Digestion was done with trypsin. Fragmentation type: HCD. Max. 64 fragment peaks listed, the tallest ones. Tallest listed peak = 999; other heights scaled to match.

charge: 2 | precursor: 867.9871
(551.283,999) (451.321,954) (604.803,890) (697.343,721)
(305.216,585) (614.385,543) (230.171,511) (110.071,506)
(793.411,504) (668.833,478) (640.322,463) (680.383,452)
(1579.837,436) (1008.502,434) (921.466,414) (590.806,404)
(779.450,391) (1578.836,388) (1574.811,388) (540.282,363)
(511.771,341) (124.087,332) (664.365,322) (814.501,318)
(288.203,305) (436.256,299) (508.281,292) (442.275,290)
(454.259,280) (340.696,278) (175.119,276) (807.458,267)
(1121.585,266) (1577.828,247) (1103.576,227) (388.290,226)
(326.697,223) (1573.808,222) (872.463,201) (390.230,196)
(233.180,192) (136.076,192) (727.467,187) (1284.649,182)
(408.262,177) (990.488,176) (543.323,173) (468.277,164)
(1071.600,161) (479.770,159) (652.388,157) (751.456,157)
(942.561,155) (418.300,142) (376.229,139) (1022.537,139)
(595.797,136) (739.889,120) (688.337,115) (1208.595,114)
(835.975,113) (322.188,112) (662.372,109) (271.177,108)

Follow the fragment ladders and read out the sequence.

Precursor: m/z 867.9871; charge: 2+; neutral mass: 1733.960 Da.

From the C-terminus, the y series, with water plus one proton (19.018) as its origin:
y1 451.321: +432.303 = K(+304.21)
y2 614.385: +163.064 = Y
y3 727.467: +113.082 = L/I
y4 814.501: +87.034 = S
y5 942.561: +128.060 = Q
y6 1071.600: +129.039 = E
Mass difference, last y ion to MH+: 663.37 = an unread stretch

b ions, from the N-terminus, starting at a proton (1.007):
b1 436.256: +435.249 = M with the terminal +304.21
b2 551.283: +115.027 = D
b3 664.365: +113.082 = L/I
b4 793.411: +129.046 = E
b5 921.466: +128.055 = Q
b6 1008.502: +87.036 = S
b7 1121.585: +113.083 = L/I
b8 1284.649: +163.064 = Y
Delta (MH+ - H2O - last b): 432.31 = K(+304.21)

The spectrum is assigned to (+304.21)-MDIEQSLYK(+304.21), calculated mass 1733.952 Da. Note that the steps do not separate L from I.

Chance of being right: 99%
Peak identities: imm Y = 136.076; intact tag = 305.216; a1 = 408.262; b1 = 436.256; y1 = 451.321; b2 = 551.283; y2 = 614.385; b3 = 664.365; y3 = 727.467; b4 = 793.411; y4 = 814.501; b5 = 921.466; y5 = 942.561; b6-18 = 990.488; b6 = 1008.502; y6 = 1071.600; b7-18 = 1103.576; b7 = 1121.585; b8 = 1284.649